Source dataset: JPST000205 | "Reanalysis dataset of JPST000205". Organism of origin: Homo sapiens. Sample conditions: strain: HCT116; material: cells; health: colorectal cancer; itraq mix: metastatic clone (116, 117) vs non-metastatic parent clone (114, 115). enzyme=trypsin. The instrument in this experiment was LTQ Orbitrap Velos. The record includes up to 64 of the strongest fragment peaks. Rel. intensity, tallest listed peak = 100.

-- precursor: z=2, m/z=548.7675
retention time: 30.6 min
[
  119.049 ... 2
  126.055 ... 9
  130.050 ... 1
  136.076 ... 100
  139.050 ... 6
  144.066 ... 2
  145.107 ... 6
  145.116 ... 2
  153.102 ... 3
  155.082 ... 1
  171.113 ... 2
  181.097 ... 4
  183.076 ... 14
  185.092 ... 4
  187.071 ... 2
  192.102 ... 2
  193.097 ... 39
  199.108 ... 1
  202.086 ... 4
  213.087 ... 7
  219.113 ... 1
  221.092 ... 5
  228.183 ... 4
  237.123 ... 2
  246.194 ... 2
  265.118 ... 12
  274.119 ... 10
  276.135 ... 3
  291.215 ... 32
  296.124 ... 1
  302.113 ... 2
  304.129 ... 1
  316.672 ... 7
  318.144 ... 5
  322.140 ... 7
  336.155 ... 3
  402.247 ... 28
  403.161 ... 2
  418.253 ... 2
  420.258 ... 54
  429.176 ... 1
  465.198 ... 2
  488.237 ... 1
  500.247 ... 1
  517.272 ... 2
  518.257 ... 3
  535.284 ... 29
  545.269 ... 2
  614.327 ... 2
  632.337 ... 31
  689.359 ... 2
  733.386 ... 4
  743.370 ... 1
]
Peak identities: 136.08 = immonium Y, 144.07 = b1, 171.11 = internal-TP-28, 181.10 = internal-TP-18, 183.08 = b2-18, 185.09 = internal-PD-28, 193.10 = internal-GY-28, 199.11 = internal-TP, 213.09 = internal-PD, 221.09 = internal-GY, 237.12 = internal-YT-28, 265.12 = internal-YT, 291.22 = y1, 304.13 = internal-GYT-18, 316.67 = y4^2, 322.14 = internal-GYT, 336.16 = a3, 402.25 = y2-18, 420.26 = y2, 465.20 = b4, 517.27 = y3-18, 518.26 = y3-17, 535.28 = y3, 614.33 = y4-18, 632.34 = y4, 733.39 = y5
Matches:
* [Acetyl]-TGYTPDEK[iTRAQ4plex] (confidence 0.99)
Formula: C45[13C]3H73N10[15N]O18 | Share of listed intensity explained: 84% | Bonds covered: 6 of 7 | From protein: NADH dehydrogenase [ubiquinone] 1 beta subcomplex subunit 6 (NDUFB6, O95139) | Position in protein: 2-9 | Organism: Homo sapiens